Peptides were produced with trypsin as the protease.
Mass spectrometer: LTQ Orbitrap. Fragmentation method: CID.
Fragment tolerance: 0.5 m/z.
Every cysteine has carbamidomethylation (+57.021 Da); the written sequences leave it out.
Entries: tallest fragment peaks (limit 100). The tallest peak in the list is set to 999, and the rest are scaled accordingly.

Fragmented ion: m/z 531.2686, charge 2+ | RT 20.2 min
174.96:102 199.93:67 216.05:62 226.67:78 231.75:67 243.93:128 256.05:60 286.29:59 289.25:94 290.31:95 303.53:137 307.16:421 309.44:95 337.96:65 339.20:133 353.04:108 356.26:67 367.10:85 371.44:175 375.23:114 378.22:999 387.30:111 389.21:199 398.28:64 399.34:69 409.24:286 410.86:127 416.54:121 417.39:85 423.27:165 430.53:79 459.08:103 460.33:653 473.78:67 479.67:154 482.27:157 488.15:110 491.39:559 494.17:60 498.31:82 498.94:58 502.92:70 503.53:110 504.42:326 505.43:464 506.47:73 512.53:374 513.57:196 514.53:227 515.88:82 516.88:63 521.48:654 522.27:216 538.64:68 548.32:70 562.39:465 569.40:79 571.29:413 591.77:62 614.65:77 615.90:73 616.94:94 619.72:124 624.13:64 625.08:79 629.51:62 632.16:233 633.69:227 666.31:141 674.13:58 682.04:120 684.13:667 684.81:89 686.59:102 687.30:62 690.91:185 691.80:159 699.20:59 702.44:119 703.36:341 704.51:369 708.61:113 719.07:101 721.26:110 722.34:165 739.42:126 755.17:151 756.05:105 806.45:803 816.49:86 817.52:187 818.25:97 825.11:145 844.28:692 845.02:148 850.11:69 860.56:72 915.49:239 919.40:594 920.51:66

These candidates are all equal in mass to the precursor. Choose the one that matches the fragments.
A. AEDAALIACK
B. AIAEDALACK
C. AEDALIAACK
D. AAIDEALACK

Answer D: AAIDEALACK. The b and y ions that match come to 9 for A, 11 for B, 8 for C and 14 for D.

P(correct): 99%
Marked peaks: 307.16 -> y2 +CK | 378.22 -> y3 +A | 491.39 -> y4 +L | 562.39 -> y5 +A | 806.45 -> y7 +DE | 919.40 -> y8 +I | 460.33 -> y8 2+ | 256.05 -> b3 +AAI | 571.29 -> b6 +DEA | 915.49 -> b9 +LAC | 482.27 -> b5-H2O | 666.31 -> b7-H2O | 920.51 -> y8 13C